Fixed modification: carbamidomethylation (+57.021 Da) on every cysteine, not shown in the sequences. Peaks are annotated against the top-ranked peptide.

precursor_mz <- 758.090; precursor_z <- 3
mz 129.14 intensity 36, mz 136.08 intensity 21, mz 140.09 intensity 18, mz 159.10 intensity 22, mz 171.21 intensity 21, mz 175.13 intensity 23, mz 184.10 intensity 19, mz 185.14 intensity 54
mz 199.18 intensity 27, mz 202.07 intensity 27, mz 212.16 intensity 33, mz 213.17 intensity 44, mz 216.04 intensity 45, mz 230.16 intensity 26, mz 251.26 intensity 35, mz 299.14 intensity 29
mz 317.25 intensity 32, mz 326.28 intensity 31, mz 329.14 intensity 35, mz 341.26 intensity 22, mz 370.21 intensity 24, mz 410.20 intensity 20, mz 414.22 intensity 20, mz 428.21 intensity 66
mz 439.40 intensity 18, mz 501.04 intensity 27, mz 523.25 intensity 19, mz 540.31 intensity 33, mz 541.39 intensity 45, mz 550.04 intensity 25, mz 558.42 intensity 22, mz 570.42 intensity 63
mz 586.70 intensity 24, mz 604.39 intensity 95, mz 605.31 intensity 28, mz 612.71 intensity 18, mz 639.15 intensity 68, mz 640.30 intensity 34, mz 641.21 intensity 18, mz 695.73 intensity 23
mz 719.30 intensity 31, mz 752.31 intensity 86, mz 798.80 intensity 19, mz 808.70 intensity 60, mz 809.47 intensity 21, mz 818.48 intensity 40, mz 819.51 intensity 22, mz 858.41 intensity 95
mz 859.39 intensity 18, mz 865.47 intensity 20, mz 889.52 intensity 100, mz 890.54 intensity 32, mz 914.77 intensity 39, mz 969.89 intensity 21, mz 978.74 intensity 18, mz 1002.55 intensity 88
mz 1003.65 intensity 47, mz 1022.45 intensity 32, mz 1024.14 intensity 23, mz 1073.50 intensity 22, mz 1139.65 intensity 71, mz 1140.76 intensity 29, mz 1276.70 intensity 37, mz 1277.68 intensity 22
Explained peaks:
* 159.10 = immonium W
* 175.13 = y1
* 202.07 = a2
* 212.16 = b2-H2O
* 213.17 = b2-NH3
* 230.16 = b2
* 299.14 = b3-H2O
* 317.25 = b3
* 428.21 = b4-NH3
* 540.31 = b5-H2O
* 558.42 = b5 or b10-H2O 2+
* 570.42 = y10 2+
* 604.39 = y5
* 605.31 = y5 M+1
* 639.15 = y11 2+
* 695.73 = y12 2+
* 719.30 = y6
* 808.70 = y14 2+
* 818.48 = y7
* 819.51 = y7 M+1
* 858.41 = y15 2+
* 865.47 = b8-H2O
* 889.52 = y8
* 890.54 = y8 M+1
* 914.77 = y16 2+
* 978.74 = y17 2+ or b9-H2O
* 1002.55 = y9
* 1003.65 = y9 M+1
* 1022.45 = y18 2+
* 1139.65 = y10
* 1140.76 = y10 M+1
* 1276.70 = y11
* 1277.68 = y11 M+1
Suggested sequence: QTSQLVLIIHHLAVDGVSWR
Probability: 99%
Modifications: none; Formula: C103H166N30O28; Explained intensity: 62%; Bonds covered: 14 of 19; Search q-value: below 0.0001; Residues whose order the peaks leave open: Q1-T2, G16-W19

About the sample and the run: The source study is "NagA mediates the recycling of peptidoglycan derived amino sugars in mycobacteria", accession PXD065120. The sample under study is from Mycolicibacterium smegmatis. Experimental condition: material: whole cells; medium: Middlebrook 7H9; time: mid-exponential phase (OD600 0.8); genotype: wild type. Proteolytic enzyme: trypsin. Measured on Orbitrap Fusion. Fragment masses are of low resolution, good to about 0.5 m/z.